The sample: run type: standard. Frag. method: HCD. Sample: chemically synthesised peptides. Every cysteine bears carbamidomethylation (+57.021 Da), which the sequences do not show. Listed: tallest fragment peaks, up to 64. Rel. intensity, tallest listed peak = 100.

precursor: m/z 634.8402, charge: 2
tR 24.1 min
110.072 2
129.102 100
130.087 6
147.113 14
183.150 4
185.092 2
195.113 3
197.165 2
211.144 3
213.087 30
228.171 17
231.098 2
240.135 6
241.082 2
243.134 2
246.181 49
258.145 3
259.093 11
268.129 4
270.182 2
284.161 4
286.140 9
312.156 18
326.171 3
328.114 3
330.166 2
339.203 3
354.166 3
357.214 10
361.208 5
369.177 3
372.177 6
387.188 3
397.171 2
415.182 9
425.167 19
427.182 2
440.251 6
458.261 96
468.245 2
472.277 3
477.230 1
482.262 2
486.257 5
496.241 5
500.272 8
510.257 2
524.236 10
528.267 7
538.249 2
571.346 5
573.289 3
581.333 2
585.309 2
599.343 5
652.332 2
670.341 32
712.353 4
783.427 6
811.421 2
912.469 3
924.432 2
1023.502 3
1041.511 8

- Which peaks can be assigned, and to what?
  [(147.113, "y_1 +K"), (246.181, "y_2 +V"), (361.208, "y_3 +D"), (458.261, "y_4 +P"), (573.289, "y_5 +D"), (670.341, "y_6 +P"), (783.427, "y_7 +I"), (912.469, "y_8 +E"), (1041.511, "y_9 +E"), (585.309, "y_10(2+) +K"), (228.171, "b_2 +VK"), (357.214, "b_3 +E"), (486.257, "b_4 +E"), (599.343, "b_5 +I"), (811.421, "b_7 +PD"), (1023.502, "b_9 +PD"), (129.102, "y_1-18"), (130.087, "y_1-17"), (440.251, "y_4-18"), (652.332, "y_6-18"), (211.144, "b_2-17"), (339.203, "b_3-18"), (468.245, "b_4-18"), (581.333, "b_5-18"), (571.346, "a_5"), (185.092, "int PD-28"), (213.087, "int PD"), (231.098, "int EE-28"), (240.135, "int KE-18"), (241.082, "int EE-18"), (243.134, "int EI"), (258.145, "int KE"), (259.093, "int EE"), (312.156, "int PDV"), (326.171, "int IPD"), (328.114, "int DPD"), (354.166, "int EEI-18"), (369.177, "int KEE-18"), (372.177, "int EEI"), (387.188, "int KEE"), (425.167, "int PDPD"), (427.182, "int DPDV"), (500.272, "int KEEI"), (524.236, "int PDPDV")]

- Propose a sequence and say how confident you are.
  1. VKEEIPDPDVK (near certain)